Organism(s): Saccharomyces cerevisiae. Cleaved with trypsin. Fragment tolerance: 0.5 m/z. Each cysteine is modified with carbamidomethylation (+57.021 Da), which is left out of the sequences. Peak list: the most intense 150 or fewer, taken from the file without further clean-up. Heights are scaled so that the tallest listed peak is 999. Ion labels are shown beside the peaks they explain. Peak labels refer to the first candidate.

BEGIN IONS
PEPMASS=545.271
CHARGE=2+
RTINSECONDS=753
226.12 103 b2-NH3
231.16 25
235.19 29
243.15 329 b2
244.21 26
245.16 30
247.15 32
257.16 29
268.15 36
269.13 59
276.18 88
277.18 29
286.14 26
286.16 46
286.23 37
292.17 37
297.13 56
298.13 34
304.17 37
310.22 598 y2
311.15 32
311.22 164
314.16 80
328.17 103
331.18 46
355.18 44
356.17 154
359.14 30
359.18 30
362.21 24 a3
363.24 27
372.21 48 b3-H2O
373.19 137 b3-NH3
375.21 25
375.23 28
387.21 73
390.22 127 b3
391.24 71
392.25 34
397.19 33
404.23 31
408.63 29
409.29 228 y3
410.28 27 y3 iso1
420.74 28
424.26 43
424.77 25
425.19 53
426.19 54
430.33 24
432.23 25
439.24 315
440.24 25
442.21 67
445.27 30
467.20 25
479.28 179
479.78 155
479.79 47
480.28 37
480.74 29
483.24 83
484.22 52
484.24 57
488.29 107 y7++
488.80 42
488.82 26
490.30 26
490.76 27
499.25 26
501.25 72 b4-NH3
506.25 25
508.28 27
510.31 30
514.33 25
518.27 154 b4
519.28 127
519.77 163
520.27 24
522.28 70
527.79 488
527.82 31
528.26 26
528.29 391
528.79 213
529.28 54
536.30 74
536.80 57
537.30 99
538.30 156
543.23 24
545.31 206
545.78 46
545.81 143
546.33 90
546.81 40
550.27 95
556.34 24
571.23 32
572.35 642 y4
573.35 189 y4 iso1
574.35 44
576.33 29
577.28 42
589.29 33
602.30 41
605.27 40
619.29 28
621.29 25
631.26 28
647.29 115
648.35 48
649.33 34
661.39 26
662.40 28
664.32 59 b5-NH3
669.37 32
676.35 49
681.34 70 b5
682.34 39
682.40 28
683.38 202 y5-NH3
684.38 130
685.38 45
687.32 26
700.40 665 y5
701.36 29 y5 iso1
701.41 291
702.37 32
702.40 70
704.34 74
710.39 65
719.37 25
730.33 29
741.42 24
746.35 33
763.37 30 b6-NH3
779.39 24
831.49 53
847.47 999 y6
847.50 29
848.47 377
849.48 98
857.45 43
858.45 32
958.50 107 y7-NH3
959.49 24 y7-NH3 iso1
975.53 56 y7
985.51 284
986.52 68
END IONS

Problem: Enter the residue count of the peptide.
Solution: It has 8 residues.

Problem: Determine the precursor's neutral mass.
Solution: A neutral mass of 1088.527 Da follows from (m/z − 1.00728) × 2.

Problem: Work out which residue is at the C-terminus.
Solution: K (lysine).

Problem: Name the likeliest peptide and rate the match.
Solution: NQFQYVYK, probability 99%

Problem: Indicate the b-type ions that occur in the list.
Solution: b2, b3, b4 and b5.

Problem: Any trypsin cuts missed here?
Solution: Zero missed sites.

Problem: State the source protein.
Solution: Protein SNQ2 (SNQ2, P32568), residues 758 to 765.